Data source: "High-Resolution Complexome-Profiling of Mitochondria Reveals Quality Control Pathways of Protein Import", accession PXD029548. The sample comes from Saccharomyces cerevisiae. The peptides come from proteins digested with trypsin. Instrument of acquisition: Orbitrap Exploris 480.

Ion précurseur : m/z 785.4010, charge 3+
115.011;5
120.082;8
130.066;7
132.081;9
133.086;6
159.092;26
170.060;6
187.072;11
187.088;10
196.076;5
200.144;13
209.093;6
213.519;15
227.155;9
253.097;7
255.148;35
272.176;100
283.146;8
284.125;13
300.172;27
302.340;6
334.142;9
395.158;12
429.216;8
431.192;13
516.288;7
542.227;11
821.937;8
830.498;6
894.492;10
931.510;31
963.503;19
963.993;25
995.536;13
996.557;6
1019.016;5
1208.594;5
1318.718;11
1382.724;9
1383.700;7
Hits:
  WIEPGEFLSSNVTSM[+15.9949]RPIFK, 0.90
Error: +1.5 ppm | Intensity explained: 54% | Backbone bonds with an ion: 6 of 19 | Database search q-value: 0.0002 | Protein: Large ribosomal subunit protein mL38 (MRPL35, Q06678) | Species: Saccharomyces cerevisiae | Precursor neutral mass: 2353.181 Da
Peaks accounted for: 120.082 immonium F; 159.092 immonium W; 187.072 internal GE; 272.176 a2; 284.125 internal EPG; 300.172 b2; 334.142 internal GEF; 429.216 b3; 431.192 internal PGEF; 821.937 y14²⁺; 830.498 y7-CH4SO; 894.492 y7; 963.503 y17²⁺; 995.536 y8; 1019.016 y18-H2O²⁺; 1318.718 y12-CH4SO; 1382.724 y12